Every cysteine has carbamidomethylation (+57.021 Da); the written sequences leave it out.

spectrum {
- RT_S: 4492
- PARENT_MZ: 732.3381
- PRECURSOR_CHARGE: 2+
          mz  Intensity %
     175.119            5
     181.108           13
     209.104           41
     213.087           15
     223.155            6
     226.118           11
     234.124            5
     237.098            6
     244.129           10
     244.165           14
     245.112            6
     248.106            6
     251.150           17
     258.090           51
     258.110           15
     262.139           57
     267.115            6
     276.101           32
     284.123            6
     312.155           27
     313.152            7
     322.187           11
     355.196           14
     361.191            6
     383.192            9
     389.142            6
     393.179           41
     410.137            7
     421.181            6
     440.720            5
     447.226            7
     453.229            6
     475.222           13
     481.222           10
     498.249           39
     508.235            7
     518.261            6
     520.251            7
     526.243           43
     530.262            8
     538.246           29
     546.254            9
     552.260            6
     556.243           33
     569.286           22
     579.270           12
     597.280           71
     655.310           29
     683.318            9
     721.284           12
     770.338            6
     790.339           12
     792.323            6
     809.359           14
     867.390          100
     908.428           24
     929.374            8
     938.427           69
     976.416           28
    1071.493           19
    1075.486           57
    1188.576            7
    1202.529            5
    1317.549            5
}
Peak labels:
- 262.139: y2
- 393.179: y3
- 556.243: y4
- 655.310: y5
- 770.338: y6
- 867.390: y7
- 938.427: y8
- 1075.486: y9
- 538.246: y9^2
- 1188.576: y10
- 276.101: b3
- 526.243: b5
- 597.280: b6
- 809.359: b8
- 908.428: b9
- 1071.493: b10
- 1202.529: b11
- 1317.549: b12
- 244.129: y2-H2O
- 245.112: y2-NH3
- 258.090: b3-H2O
- 508.235: b5-H2O
- 579.270: b6-H2O
- 248.106: a3
- 498.249: a5
- 569.286: a6
- 181.108: internal HA-CO
- 209.104: internal HA
- 213.087: internal PD
- 223.155: internal LH-CO
- 251.150: internal LH
- 284.123: internal APD
- 312.155: internal PDV
- 322.187: internal LHA
- 383.192: internal APDV
- 410.137: internal YMD
- 421.181: internal HAPD
- 453.229: internal MLHA
- 721.284: internal PDVYMD
Top hit: GSMLHAPDVYMDK
Match confidence: 99%
Error: +2.2 ppm
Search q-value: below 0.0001
From protein: Fructose-1,6-bisphosphatase (glpX, Q5LSN4)
Protein's organism: Ruegeria pomeroyi
Measured neutral mass: 1462.662 Da

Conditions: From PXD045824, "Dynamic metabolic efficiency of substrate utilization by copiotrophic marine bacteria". Species listed for the study: Alteromonas macleodii and Ruegeria pomeroyi DSS-3. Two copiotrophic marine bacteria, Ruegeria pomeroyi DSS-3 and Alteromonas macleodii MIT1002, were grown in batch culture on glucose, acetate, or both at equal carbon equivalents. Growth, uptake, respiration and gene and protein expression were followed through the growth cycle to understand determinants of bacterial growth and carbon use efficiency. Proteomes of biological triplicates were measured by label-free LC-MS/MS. Sample conditions: strain: DSS-3; material: cells; medium: acetate. Proteins were cut into peptides with trypsin. Source instrument: Orbitrap Fusion.